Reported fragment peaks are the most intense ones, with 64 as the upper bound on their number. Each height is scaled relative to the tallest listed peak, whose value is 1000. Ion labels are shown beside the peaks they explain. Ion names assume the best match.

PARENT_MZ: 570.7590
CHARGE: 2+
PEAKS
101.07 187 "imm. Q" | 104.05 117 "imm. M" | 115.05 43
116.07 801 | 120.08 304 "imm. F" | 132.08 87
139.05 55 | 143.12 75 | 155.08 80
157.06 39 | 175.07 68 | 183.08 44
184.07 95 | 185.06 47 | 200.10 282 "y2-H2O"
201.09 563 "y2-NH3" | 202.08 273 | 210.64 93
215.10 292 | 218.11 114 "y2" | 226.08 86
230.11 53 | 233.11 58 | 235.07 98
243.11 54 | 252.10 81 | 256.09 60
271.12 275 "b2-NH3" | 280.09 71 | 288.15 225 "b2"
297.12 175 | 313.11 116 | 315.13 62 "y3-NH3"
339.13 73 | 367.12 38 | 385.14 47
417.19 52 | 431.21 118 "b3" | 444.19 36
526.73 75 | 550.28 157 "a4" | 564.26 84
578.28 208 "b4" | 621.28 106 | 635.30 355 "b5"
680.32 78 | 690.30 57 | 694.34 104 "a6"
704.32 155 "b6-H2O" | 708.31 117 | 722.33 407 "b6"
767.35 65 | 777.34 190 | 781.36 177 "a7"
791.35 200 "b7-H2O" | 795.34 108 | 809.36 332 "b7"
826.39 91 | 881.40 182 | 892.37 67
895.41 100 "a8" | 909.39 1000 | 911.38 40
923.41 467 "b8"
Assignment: MRE(me)FGSSNQA [probable, 85%] or anything else [unlikely, 15%]
Modified residues: methylation on E3; Chemical formula: C46H73N15O17S; Monoisotopic mass: 1139.5030 Da; Precursor mass error: +0.4 ppm; Backbone bonds with an ion: 7 of 9; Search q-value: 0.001; Organism: Bacillus subtilis

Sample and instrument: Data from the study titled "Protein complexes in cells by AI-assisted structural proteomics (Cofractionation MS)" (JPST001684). The sample was taken from Bacillus subtilis subsp. subtilis str. 168. Conditions of this sample: strain: 168. Proteolysis was carried out with trypsin. MS/MS acquired on Q Exactive.